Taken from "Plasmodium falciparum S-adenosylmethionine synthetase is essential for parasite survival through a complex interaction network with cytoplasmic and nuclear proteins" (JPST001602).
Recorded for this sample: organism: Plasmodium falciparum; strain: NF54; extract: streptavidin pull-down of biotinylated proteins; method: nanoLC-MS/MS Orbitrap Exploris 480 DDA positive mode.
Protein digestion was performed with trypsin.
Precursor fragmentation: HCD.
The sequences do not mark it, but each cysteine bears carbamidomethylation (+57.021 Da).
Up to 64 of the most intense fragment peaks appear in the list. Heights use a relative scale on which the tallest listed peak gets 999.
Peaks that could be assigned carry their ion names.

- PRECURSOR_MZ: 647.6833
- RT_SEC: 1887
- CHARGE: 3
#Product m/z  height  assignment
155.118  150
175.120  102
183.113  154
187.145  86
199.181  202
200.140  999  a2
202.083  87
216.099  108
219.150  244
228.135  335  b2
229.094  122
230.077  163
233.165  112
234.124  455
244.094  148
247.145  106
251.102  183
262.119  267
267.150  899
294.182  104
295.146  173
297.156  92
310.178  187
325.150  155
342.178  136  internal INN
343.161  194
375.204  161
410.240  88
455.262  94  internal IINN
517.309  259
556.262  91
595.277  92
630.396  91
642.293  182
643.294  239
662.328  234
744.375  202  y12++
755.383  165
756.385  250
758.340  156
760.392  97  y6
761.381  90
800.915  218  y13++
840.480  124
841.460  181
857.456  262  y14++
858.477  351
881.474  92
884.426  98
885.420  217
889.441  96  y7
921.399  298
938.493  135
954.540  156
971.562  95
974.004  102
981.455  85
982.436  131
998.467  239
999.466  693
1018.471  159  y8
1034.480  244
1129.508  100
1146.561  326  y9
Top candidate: NIIINNIKEELQNEEK
Posterior probability: 0.90
Not ruled out: none close
Theoretical neutral mass: 1940.0215 Da; Intensity explained: 23%; Bond coverage: 7 of 15; Observed mass: 1940.028 Da
Likely co-fragmented peptide: FFNELSNMYK, 2+, precursor 646.81. Ions: b2 295.146, y2 310.178, y5 642.293, y6 755.383, y7 884.426, y8 998.467